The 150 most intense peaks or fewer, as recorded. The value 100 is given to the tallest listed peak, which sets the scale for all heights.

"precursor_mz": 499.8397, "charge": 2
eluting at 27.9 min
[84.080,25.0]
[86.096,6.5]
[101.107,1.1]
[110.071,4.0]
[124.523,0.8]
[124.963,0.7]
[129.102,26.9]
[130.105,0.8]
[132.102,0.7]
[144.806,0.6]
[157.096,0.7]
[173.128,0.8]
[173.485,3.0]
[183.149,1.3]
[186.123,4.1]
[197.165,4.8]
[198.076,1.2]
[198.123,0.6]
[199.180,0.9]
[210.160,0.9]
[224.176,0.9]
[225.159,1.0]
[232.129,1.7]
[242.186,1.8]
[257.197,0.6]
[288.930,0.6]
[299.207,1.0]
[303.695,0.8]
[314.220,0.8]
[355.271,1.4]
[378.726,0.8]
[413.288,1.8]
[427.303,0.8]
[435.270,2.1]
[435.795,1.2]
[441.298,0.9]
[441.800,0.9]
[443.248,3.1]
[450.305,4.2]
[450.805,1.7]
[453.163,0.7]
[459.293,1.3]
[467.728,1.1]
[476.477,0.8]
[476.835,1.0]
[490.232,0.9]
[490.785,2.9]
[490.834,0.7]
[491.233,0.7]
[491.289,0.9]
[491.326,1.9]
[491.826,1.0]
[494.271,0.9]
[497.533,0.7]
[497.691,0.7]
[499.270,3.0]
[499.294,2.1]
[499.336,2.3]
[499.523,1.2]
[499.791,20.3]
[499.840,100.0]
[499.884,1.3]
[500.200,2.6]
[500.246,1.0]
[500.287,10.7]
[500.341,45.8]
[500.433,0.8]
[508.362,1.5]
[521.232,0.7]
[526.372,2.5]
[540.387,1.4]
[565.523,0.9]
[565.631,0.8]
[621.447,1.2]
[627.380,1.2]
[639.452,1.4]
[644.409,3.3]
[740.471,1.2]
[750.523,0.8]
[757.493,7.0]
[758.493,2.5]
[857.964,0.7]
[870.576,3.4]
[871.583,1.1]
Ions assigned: 84.08 is imm K-NH3 | 86.10 is imm L/I | 101.11 is a1 | 224.18 is b2-H2O | 225.16 is b2-NH3 | 232.13 is y2 | 242.19 is b2 | 299.21 is internal-IGK | 314.22 is internal-GKK | 355.27 is b3 | 413.29 is internal-GKKV | 427.30 is internal-IGKK | 435.80 is y8++ | 441.30 is b8++ | 441.80 is b8++ M+1 | 459.29 is y4 | 490.83 is precursor-H2O++ | 491.33 is precursor-NH3++ | 491.83 is precursor-NH3++ M+1 | 499.84 is precursor++ | 540.39 is b5 | 627.38 is y6-NH3 | 644.41 is y6 | 740.47 is y7-NH3 | 750.52 is b7-NH3 | 757.49 is y7 | 758.49 is y7 M+1 | 870.58 is y8 | 871.58 is y8 M+1
Candidate: KLIGKKVNV
Confidence: strong, 95%
Theoretical neutral mass: 997.6648 Da
Precursor error: +0.0 ppm
Cleavages seen: 6 of 8
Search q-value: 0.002
Observed mass: 997.665 Da
Order taken from the database: G4-K5, K6-V7

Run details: The sample was obtained from Homo sapiens. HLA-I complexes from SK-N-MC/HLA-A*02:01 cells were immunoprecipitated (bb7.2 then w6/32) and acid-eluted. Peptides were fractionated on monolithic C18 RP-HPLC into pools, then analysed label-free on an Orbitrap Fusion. The experiment did not involve protease digestion of the sample. The instrument was Orbitrap Fusion, and the fragmentation method was HCD.